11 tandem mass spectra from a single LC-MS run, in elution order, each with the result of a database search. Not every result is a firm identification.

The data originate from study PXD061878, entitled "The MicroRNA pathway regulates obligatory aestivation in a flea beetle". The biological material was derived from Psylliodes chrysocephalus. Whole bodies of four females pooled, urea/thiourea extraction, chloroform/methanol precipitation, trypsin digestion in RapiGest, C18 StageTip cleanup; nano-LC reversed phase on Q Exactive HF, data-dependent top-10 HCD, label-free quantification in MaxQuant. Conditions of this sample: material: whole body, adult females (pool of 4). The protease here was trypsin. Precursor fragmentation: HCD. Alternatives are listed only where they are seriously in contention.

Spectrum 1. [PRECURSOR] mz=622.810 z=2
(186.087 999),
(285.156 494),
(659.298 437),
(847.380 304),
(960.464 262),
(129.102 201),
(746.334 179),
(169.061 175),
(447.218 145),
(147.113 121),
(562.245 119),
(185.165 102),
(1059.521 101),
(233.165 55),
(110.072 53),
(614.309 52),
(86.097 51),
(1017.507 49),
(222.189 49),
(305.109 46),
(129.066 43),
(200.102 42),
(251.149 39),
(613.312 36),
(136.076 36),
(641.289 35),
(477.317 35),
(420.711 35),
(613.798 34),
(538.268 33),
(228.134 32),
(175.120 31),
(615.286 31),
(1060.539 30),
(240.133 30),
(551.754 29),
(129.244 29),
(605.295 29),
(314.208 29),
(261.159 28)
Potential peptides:
- GQVLTSPN(deam)GQDK (prob. 99%)
Peak labels:
imm(L/I)	86.097
y1-H2O	129.102
y1	147.113
b2-NH3	169.061
b2	186.087
internal QV	228.134
b3	285.156
internal VLT	314.208
y4	447.218
y5	562.245
precursor-H2O^2	613.798
y6-H2O	641.289
y6	659.298
y7	746.334
y8	847.380
y9	960.464
y10	1059.521

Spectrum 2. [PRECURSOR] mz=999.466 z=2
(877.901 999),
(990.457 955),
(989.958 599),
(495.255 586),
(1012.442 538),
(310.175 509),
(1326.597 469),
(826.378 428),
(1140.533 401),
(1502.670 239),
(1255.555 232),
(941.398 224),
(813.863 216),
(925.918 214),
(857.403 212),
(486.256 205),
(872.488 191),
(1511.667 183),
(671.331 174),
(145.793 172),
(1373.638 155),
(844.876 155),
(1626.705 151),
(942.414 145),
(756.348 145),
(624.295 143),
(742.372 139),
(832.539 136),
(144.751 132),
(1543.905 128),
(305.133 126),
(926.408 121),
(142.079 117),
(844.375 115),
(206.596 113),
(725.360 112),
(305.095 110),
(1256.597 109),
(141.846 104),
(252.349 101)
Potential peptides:
- LEKDNAADKADAMEGQYK picked at isotope +1 (prob. 99%)
Peak labels:
y2	310.175
b4	486.256
y4	495.255
y5	624.295
b6	671.331
b7-NH3	725.360
b7	742.372
y14^2	756.348
y15^2	813.863
y7	826.378
b16^2	844.375
b16^2 M+1	844.876
b8	857.403
y16^2	877.901
b17^2	925.918
y8	941.398
y17^2	942.414
precursor-H2O^2	989.958
precursor-NH3^2	990.457
y9	1012.442
y10	1140.533
y11	1255.555
y12	1326.597
b13	1373.638
b14	1502.670
y14	1511.667
y15	1626.705

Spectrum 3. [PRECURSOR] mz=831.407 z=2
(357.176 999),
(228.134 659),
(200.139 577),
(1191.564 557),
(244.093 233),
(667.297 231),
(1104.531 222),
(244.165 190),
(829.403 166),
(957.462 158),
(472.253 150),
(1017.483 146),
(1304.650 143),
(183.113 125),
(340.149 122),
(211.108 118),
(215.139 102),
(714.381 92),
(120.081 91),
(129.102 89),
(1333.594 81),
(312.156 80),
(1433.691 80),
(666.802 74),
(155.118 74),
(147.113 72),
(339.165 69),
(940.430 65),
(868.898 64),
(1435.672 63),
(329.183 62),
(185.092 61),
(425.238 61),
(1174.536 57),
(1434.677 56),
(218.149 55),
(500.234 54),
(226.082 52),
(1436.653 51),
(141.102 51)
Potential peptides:
- INEISFQDEINNPK picked at isotope +1 (prob. 90%)
Peak labels:
imm(F)	120.081
y1-H2O	129.102
y1	147.113
a2	200.139
b2-NH3	211.108
internal NE-H2O	226.082
b2	228.134
internal NE	244.093
y2	244.165
a3	329.183
b3-H2O	339.165
b3-NH3	340.149
b3	357.176
y4	472.253
y6	714.381
y7	829.403
y8-NH3	940.430
y8	957.462
y9	1104.531
y10-NH3	1174.536
y10	1191.564
y11	1304.650
y12	1433.691

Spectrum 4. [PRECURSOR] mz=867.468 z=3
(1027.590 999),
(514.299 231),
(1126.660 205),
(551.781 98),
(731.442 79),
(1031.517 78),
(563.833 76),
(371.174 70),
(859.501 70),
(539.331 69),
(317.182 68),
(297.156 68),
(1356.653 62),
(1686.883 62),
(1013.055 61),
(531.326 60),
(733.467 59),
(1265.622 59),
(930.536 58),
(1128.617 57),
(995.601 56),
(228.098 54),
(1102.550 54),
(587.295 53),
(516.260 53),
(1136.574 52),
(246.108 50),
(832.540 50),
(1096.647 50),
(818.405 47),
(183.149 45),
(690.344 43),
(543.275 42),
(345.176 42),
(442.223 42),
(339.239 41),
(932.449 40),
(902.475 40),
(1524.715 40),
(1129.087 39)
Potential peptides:
- EALQTFQGGVAAGGSVVPAQSITAALR picked at isotope +1 (prob. 99%)
Peak labels:
internal PAQ	297.156
y10^2	514.299
y5	531.326
b5	543.275
y11^2	563.833
b6	690.344
y7	731.442
b7	818.405
y8	859.501
y9	930.536
b9	932.449
y10	1027.590
b10	1031.517
b11	1102.550
y11	1126.660
b15-H2O	1356.653

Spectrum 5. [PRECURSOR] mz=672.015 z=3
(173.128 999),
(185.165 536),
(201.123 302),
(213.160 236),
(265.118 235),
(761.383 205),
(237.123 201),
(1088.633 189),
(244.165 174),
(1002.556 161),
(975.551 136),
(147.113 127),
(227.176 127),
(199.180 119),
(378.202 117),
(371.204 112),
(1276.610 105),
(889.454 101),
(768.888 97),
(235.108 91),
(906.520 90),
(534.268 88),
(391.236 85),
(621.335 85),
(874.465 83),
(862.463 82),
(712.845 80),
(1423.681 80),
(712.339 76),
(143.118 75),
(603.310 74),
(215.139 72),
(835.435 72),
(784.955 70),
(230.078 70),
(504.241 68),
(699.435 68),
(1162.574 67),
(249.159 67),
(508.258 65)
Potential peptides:
- VITYLFNC(cam)LQNLYSHK picked at isotope +1 (prob. 99%)
Peak labels:
y1	147.113
a2	185.165
b2	213.160
y3	371.204
internal ITY	378.202
y4	534.268
y11^2	712.339
y11^2 M+1	712.845
y12^2	768.888
y7	889.454
y9	1162.574
y10	1276.610
y11	1423.681

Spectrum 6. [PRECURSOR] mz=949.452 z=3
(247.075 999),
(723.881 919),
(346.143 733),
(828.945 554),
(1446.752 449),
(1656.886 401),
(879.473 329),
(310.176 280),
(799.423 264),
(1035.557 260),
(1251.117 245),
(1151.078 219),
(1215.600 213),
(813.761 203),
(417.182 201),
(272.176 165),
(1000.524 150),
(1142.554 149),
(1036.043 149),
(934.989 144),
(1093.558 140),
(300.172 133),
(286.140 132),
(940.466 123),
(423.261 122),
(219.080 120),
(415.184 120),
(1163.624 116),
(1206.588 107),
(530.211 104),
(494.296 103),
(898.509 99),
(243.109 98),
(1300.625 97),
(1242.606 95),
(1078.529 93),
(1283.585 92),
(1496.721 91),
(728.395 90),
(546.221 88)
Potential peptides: no peptide assigned

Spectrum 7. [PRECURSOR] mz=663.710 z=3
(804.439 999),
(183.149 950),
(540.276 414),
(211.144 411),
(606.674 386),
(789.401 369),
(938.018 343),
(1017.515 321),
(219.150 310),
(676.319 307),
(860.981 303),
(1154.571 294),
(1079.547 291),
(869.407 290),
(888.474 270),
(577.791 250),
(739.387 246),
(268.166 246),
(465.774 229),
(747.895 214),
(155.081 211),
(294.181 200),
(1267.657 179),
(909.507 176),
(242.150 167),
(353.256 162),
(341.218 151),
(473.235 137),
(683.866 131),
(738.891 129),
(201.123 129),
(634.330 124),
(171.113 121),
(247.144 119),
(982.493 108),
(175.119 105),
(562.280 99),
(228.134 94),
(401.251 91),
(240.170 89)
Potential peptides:
- LGPILQVLHEVLNC(cam)NIR picked at isotope +1 (prob. 99%)
Peak labels:
internal GP	155.081
b2	171.113
y1	175.119
internal PI-CO	183.149
internal PI	211.144
internal QV	228.134
a3	240.170
internal LQ	242.150
b3	268.166
internal LQV	341.218
y4	562.280
y9^2	577.791
y15^3	606.674
y10^2	634.330
y5	676.319
y11^2	683.866
y12-H2O^2	738.891
y12-NH3^2	739.387
y12^2	747.895
y6	789.401
y13^2	804.439
y14^2	860.981
y7	888.474
y15^2	909.507
y16^2	938.018
y8	1017.515
y9	1154.571
y10	1267.657

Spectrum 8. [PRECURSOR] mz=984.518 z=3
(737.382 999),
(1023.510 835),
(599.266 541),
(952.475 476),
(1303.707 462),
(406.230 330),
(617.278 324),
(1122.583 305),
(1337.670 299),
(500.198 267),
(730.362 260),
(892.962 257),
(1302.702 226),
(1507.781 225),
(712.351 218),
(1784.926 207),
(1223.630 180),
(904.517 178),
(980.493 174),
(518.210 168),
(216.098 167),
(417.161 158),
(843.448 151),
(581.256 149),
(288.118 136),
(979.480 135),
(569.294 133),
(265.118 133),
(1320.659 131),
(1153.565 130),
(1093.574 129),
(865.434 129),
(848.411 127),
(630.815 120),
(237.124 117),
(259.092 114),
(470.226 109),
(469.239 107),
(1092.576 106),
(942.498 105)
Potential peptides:
- SAEETVIINTASILGINTVASQPAYSATK picked at isotope +2 (prob. 80%)
- SAEETVIIN(deam)TASILGINTVASQPAYSATK picked at isotope +1 (prob. 15%)
The 1 Da shift has two readings: isotope or deamidation.
Peak labels (first sequence):
internal NT	216.098
internal EE	259.092
b3	288.118
y4	406.230
b4	417.161
b5-H2O	500.198
b5	518.210
y5	569.294
b6-H2O	599.266
b6	617.278
b7-H2O	712.351
b7	730.362
y7	737.382
b8	843.448
y8-NH3	848.411
y8	865.434
y9	952.475
y10	1023.510
y11	1122.583
y12	1223.630
y13	1337.670
y15	1507.781

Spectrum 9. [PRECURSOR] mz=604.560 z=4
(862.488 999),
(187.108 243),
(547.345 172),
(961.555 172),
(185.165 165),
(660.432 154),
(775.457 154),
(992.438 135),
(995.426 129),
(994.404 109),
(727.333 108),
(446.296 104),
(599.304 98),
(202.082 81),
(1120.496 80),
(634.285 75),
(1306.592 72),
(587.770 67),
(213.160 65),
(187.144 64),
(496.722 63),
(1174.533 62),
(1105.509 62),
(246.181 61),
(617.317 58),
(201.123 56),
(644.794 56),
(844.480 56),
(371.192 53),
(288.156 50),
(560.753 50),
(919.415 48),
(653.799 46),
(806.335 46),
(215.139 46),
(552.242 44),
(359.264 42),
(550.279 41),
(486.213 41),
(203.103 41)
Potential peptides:
- SVTTC(cam)AKDEISNFVSDLTSLVK picked at isotope +1 (prob. 99%)
Peak labels:
internal LV-CO	185.165
b2	187.108
internal VT	201.123
internal SN	202.082
internal TT	203.103
internal LV	213.160
y4-NH3^2	215.139
y2	246.181
b3	288.156
y3	359.264
b4-H2O	371.192
y4	446.296
b9^2	496.722
y5	547.345
b11-H2O^2	587.770
b12-H2O^2	644.794
b12^2	653.799
y6	660.432
b13^2	727.333
y7	775.457
y8-H2O	844.480
y8	862.488
y9	961.555
b9	992.438
b10	1105.509
b11-H2O	1174.533
b12	1306.592

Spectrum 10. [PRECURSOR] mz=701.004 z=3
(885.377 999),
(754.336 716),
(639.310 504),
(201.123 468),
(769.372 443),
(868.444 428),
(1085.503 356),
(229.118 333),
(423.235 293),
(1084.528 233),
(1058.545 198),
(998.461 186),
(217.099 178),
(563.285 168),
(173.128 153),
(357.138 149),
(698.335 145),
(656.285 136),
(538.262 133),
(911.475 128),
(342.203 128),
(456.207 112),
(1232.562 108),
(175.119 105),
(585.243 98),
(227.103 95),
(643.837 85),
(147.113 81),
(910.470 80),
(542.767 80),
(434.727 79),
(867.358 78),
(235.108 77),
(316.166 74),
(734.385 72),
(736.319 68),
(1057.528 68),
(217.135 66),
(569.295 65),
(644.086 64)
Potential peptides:
- LPSGDVEAVFSIMDTDFTR picked at isotope +1 (prob. 99%)
Peak labels:
internal SI-CO	173.128
y1	175.119
internal SI	201.123
internal FS-H2O	217.099
internal VE	229.118
internal FS	235.108
internal PSGD	357.138
y3	423.235
internal PSGDV	456.207
y4	538.262
b6	569.295
y5	639.310
b7	698.335
y6-H2O	736.319
y6	754.336
b8	769.372
y7-H2O	867.358
b9	868.444
y7	885.377
y8	998.461
b11-H2O	1084.528
y10	1232.562

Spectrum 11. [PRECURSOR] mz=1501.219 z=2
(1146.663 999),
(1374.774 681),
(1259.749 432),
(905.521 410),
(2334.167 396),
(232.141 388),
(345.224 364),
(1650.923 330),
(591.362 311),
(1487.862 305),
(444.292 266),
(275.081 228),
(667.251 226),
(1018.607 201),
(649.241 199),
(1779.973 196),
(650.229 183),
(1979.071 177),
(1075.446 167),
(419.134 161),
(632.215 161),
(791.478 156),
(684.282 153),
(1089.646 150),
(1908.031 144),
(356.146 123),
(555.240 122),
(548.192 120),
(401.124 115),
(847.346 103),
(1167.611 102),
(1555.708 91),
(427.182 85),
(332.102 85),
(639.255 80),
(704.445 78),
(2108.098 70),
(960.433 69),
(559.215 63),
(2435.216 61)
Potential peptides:
- NC(cam)GSFTPEEAQEYIDIGAINSLFVLGR picked at isotope +1 (prob. 99%)
Peak labels:
y2	232.141
b2	275.081
b3	332.102
y3	345.224
internal PEE	356.146
b4-H2O	401.124
b4	419.134
internal PEEA	427.182
y4	444.292
b5-H2O	548.192
internal PEEAQ	555.240
y5	591.362
a6	639.255
b6-H2O	649.241
b6-NH3	650.229
b6	667.251
internal PEEAQE	684.282
y6	704.445
y7	791.478
y8	905.521
y9	1018.607
y10	1089.646
y11	1146.663
y21^2	1167.611
y12	1259.749
y13	1374.774
y14	1487.862
y15	1650.923
y16	1779.973
y17	1908.031
y18	1979.071
y19	2108.098